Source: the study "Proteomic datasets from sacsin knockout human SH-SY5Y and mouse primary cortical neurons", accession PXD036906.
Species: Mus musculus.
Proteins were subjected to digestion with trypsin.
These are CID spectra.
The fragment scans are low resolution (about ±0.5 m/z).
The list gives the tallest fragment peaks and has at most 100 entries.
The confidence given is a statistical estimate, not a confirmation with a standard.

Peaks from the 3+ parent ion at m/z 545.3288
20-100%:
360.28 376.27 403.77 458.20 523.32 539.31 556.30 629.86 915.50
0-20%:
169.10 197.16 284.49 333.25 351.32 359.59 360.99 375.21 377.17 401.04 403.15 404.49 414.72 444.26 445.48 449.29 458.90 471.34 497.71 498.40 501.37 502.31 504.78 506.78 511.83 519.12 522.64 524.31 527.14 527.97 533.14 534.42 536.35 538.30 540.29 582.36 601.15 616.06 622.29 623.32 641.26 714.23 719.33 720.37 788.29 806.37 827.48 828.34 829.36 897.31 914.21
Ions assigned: 333.25 b5++ | 360.28 y4++ | 376.27 y1 | 377.17 y1 13C | 403.77 y5++ | 414.72 b6++ | 449.29 b7-H2O++ | 458.20 b7++ | 471.34 b3 | 497.71 b8-H2O++ | 506.78 b8++ | 523.32 y2 | 524.31 y2 13C | 539.31 precursor-H2O+++ | 556.30 b9++ | 582.36 y8++ | 622.29 y3 | 623.32 y3 13C | 629.86 b10++ or y9-H2O++ | 719.33 y4 | 720.37 y4 13C | 806.37 y5 | 828.34 b6 | 829.36 b6 13C | 915.50 b7
Best match: (tmt)-AGLPPYSPVFK(tmt) (firm, 99%)
Mods: a TMT 6/10/11-plex tag on the N-terminus and a TMT 6/10/11-plex tag on K11 | Molecular formula: C74[13C]8H126N14[15N]2O18 | Precursor mass error: +0.0 ppm | Explained intensity: 86% | Bond coverage: 7 of 10 | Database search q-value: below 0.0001 | From protein: Mitochondrial carrier homolog 1 (Mtch1, Q791T5) | Residues: 344-354 | Measured neutral mass: 1632.965 Da